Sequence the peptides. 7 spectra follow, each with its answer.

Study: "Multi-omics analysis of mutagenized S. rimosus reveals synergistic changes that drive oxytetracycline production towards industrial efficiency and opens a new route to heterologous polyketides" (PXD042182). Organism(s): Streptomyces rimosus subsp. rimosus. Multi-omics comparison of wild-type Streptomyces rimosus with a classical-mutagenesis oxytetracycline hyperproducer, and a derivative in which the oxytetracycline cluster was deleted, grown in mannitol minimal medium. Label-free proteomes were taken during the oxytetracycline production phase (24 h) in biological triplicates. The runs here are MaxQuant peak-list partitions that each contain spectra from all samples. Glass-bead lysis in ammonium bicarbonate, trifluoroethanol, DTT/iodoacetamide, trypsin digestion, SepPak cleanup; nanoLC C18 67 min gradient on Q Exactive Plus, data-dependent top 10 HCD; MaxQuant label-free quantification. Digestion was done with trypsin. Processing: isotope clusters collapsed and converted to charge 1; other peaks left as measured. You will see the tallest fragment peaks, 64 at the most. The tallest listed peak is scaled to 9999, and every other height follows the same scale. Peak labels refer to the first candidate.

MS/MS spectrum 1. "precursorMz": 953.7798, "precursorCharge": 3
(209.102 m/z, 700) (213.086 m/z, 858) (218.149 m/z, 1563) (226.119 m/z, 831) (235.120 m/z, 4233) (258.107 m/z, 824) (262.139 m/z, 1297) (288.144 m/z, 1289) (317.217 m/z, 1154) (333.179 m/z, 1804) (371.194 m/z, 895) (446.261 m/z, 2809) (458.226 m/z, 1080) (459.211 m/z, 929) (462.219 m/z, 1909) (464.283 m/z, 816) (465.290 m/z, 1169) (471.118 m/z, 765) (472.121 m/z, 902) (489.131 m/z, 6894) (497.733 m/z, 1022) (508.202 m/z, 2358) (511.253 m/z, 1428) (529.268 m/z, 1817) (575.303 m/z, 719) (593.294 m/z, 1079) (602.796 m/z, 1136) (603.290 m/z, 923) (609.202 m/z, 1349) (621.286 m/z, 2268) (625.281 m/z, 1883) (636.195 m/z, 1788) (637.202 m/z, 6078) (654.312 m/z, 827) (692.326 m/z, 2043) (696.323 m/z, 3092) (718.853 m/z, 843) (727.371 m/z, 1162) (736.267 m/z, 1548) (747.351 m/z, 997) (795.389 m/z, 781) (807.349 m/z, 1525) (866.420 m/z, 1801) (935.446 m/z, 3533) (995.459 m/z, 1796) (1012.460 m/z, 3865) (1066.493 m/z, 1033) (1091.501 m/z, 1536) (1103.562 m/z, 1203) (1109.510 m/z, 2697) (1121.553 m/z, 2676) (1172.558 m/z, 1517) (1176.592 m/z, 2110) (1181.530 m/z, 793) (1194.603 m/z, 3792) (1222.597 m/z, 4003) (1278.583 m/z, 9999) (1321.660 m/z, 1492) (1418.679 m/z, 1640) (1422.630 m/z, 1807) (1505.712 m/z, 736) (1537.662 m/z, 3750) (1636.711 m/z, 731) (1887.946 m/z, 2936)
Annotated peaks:
y2 +DK 262.139
y4 +AE 462.219
y5 +Y 625.281
y6 +A 696.323
y7 +V 795.389
y8 +A 866.420
y9 +E 995.459
y10 +A 1066.493
y11 +D 1181.530
y12 +P 1278.583
y14 +GS 1422.630
y15 +D 1537.662
y16 +V 1636.711
b2 +HP 235.120
b7 654.312
b11 1012.460
b12 +P 1109.510
b13 +L 1222.597
b14 +V 1321.660
b15²⁺ +D 718.853
b16²⁺ +G 747.351
b3-H2O 288.144
b11-H2O²⁺ 497.733
b12-H2O 1091.501
b13-H2O²⁺ 602.796
b15-H2O 1418.679
a13 1194.603
internal PD 213.086
internal PAG 226.119
internal EAG 258.107
internal AEAV 371.194
Proposed peptides: {"HPAGPGHTEAGPLVDGSPDAEAVAYAEDK isolated at M+1": "99%"}

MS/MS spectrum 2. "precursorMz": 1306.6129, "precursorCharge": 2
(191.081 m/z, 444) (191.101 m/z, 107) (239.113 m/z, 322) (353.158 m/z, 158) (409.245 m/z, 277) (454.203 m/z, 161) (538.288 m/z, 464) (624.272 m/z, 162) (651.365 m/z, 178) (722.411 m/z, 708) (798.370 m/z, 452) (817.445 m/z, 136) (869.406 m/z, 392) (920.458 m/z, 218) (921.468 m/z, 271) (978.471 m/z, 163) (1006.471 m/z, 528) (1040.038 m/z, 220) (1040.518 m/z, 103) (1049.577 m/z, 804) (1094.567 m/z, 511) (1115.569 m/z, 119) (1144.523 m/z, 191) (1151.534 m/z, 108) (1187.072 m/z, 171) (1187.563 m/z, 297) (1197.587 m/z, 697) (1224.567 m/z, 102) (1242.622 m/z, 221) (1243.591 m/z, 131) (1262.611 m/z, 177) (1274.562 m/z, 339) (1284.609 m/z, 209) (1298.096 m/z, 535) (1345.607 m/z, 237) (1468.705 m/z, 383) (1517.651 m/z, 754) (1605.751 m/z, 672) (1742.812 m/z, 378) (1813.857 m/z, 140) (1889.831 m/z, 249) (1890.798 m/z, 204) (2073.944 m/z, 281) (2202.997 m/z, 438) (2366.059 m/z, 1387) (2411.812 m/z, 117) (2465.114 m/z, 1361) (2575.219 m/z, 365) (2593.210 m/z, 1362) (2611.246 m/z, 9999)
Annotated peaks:
y3 +YVK 409.245
y4 +E 538.288
y5 +I 651.365
y6 +A 722.411
y9 +EKD 1094.567
y13 1468.705
y14 +H 1605.751
y15 +H 1742.812
y16 +A 1813.857
y22²⁺ 1187.072
b2 +TH 239.113
b3 +N 353.158
b4 +T 454.203
b8 798.370
b9 +A 869.406
b10 +H 1006.471
b12 +HM 1274.562
b13 +A 1345.607
b15 +GD 1517.651
b18 +EKD 1889.831
b20 +AI 2073.944
b21 +E 2202.997
b22 +Y 2366.059
b23 +V 2465.114
b6-H2O 624.272
b23-NH3²⁺ 1224.567
a10 978.471
y22²⁺ isotope 1187.563
Proposed peptides: {"THNTTSGVAHHMAGDEKDAIEYVK isolated at M+1": "99%"}

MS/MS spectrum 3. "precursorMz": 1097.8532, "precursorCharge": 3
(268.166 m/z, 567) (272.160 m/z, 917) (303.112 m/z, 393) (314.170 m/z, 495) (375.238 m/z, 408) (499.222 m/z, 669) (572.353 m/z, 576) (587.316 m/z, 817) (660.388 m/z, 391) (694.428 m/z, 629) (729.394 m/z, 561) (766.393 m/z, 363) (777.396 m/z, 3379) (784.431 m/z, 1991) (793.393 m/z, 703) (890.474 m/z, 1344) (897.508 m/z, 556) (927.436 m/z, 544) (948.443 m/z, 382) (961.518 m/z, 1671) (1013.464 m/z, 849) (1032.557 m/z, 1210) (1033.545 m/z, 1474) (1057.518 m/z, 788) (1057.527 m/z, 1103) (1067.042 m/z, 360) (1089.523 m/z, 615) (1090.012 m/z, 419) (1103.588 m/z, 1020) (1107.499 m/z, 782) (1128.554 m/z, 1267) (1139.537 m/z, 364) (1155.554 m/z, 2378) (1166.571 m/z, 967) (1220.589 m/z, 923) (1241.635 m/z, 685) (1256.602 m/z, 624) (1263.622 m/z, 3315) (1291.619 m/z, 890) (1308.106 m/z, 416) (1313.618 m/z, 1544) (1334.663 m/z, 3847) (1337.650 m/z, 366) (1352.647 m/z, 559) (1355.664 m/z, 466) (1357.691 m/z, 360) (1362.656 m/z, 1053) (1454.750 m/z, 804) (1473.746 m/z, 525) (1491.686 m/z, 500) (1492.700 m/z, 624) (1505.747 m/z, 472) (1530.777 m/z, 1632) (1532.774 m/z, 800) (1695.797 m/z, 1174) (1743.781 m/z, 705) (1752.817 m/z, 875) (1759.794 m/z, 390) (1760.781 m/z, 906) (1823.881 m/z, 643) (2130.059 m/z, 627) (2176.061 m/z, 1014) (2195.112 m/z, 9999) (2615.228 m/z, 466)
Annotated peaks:
y7 777.396
y8 +L 890.474
y9 +A 961.518
y10 +A 1032.557
y11 +A 1103.588
y12 +C[Carbamidomethyl] 1263.622
y13 +A 1334.663
y15 +PV 1530.777
b3 +AEI 314.170
b19 1759.794
b32²⁺ 1492.700
y28-NH3²⁺ 1313.618
internal PVA 268.166
internal AC[Carbamidomethyl]A 303.112
Proposed peptides: {"AEIM[Oxidation]DAAHAGGLGGTYGGNPVAC[Carbamidomethyl]AAALGAIETMR isolated at M+2": "85%"}

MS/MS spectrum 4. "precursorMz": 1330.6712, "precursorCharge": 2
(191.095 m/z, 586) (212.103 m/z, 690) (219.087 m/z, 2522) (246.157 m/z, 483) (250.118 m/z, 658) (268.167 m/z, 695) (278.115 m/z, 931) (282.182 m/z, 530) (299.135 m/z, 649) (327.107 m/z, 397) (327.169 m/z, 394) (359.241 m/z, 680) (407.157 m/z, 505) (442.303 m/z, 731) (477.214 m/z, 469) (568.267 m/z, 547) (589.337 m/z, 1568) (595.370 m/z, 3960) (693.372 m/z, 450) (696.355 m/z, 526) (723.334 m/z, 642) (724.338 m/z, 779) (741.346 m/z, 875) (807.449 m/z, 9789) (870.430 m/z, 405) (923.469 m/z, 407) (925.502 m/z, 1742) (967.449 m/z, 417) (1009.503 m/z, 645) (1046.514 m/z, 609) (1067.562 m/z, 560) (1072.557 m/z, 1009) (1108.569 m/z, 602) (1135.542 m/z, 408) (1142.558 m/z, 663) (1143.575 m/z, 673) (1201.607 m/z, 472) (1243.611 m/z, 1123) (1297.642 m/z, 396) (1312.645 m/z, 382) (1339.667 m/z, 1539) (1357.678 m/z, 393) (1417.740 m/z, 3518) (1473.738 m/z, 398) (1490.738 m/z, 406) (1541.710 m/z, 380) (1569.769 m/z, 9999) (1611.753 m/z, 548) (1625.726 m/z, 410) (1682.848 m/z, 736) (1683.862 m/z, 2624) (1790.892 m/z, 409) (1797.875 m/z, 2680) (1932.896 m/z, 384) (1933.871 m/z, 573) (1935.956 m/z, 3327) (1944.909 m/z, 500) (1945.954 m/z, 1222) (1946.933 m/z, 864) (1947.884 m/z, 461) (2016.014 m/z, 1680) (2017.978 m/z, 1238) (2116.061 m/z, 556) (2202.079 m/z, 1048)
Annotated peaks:
y2 +AR 246.157
y3 +L 359.241
y5 +HV 595.370
y7 +PD 807.449
y10 +GYD 1142.558
y11 +T 1243.611
y14 +PTQ 1569.769
y15 +L 1682.848
y16 +D 1797.875
y18 +AF 2016.014
y20 +SV 2202.079
y6-NH3 693.372
internal PTQ 327.169
y15 isotope 1683.862
Proposed peptides: {"GQTGLSVAFDLPTQTGYDPDHVLAR isolated at M+2": "98%"}

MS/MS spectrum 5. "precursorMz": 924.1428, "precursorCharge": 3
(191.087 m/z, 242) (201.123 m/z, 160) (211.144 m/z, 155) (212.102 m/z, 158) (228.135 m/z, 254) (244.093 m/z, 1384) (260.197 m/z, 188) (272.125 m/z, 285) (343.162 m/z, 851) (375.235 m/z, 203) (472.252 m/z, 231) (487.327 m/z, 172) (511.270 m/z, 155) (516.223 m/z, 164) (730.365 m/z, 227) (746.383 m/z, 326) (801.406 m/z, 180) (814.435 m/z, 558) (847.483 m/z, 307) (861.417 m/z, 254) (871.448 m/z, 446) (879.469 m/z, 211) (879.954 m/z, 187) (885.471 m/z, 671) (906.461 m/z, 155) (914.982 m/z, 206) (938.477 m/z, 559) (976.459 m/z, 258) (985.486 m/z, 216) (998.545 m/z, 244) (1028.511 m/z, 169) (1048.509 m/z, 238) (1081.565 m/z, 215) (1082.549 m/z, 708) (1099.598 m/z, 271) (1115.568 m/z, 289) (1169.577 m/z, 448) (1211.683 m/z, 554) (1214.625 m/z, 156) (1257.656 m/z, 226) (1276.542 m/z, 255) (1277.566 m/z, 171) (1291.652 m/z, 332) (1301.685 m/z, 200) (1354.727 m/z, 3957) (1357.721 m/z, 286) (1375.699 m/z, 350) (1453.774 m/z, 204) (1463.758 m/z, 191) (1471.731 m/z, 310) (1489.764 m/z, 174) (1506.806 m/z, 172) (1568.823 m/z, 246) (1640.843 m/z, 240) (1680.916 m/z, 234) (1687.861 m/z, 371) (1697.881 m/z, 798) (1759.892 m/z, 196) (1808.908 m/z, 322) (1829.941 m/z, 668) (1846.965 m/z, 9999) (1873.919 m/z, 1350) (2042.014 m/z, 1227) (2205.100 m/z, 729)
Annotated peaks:
y5 511.270
y8 +GFV 814.435
y9 +A 885.471
y10 +L 998.545
y11 +T 1099.598
y13 +GT 1257.656
y14 +P 1354.727
y15 +V 1453.774
y16 +D 1568.823
y19²⁺ +TAA 906.461
b2 +DQ 244.093
b3 +V 343.162
internal VAG 228.135
Proposed peptides: {"DQVVSGWNATAADVPGTTLAGFVAGHAR isolated at M+2": "85%", "DQVVSGWN[Deamidated]ATAADVPGTTLAGFVAGHAR isolated at M+1": "5%"}

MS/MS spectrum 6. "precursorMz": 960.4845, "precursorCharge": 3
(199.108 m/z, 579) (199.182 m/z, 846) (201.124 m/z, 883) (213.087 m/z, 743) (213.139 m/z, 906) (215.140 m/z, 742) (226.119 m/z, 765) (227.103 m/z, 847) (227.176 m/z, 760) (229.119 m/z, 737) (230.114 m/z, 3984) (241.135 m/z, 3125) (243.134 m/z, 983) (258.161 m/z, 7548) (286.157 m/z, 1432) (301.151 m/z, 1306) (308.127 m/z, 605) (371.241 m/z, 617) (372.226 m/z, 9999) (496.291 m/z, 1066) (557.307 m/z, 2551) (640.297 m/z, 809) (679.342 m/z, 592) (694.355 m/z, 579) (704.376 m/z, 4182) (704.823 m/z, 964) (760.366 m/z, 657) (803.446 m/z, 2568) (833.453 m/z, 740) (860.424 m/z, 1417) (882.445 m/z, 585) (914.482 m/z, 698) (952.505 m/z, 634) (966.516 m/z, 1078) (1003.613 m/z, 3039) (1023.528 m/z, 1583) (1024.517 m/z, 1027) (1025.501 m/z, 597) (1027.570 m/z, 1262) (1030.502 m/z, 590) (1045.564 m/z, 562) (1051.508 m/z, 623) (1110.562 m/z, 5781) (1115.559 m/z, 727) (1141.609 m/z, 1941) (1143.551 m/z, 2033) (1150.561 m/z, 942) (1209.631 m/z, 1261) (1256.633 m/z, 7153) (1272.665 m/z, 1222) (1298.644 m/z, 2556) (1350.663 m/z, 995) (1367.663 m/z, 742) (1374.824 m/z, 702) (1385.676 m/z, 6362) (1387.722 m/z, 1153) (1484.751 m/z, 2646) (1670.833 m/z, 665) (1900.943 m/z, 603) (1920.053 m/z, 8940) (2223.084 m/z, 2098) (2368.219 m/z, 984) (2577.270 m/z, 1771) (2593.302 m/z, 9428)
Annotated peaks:
y4 372.226
y6 +GQ 557.307
y7 +F 704.376
y8 +V 803.446
y9 +Y 966.516
y10 +G 1023.528
y11 +S 1110.562
y12 +V 1209.631
y22 2368.219
b2 +WV 286.157
b14 1670.833
y2-NH3 201.124
y17-H2O²⁺ 860.424
y24-NH3 2577.270
b8-NH3 1024.517
b18-NH3²⁺ 1030.502
a2 258.161
internal PGA 226.119
internal SGY 308.127
internal PELR 496.291
Proposed peptides: {"WVPELRPYTGLNDEVSGYVFGQPGAK": "90%"}

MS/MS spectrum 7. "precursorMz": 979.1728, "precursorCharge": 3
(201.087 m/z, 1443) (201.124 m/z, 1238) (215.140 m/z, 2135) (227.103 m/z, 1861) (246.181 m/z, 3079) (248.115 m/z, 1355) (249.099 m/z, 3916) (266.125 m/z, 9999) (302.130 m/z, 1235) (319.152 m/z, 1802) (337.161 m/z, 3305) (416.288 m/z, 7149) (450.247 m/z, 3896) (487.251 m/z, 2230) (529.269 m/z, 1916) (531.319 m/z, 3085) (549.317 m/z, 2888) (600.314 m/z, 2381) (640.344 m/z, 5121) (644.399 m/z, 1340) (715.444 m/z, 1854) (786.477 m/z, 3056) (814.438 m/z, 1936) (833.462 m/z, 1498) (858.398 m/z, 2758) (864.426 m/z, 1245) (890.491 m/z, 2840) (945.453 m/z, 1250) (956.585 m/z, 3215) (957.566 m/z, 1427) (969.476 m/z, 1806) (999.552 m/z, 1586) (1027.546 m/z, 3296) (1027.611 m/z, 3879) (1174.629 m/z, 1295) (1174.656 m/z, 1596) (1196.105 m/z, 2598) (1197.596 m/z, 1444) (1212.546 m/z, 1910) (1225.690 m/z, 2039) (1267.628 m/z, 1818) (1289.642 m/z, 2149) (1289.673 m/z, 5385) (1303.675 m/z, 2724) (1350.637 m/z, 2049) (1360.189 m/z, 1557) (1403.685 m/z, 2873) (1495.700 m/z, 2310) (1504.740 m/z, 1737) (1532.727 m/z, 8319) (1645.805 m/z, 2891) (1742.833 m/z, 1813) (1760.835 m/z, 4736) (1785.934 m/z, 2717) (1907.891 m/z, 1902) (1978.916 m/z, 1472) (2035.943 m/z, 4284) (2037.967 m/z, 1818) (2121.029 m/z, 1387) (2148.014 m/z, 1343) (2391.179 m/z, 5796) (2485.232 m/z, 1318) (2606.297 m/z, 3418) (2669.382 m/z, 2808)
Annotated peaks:
y2 +VK 246.181
y4 +GI 416.288
y5 +D 531.319
y6 +I 644.399
y7 +A 715.444
y8 +A 786.477
y10 +GL 956.585
y11 +A 1027.611
y12 +M[Oxidation] 1174.656
y13 +D 1289.673
y24 2485.232
y26 +AI 2669.382
b2 +HQ 266.125
b3 +A 337.161
b4 +I 450.247
b5 +V 549.317
b8 +GNI 833.462
b9 +G 890.491
b10 +H 1027.546
b11 +F 1174.629
b12 +D 1289.642
b13 +N 1403.685
b14 +E 1532.727
b15 +I 1645.805
b16 +D 1760.835
b17 +M[Oxidation] 1907.891
b18 +A 1978.916
b19 +G 2035.943
y13-CH4SO 1225.690
y18-H2O²⁺ 945.453
b2-H2O 248.115
b2-NH3 249.099
b3-H2O 319.152
b16-H2O 1742.833
a10 999.552
a14 1504.740
Proposed peptides: {"HQAIVGNIGHFDNEIDM[Oxidation]AGLAAIDGIVK isolated at M+1": "90%"}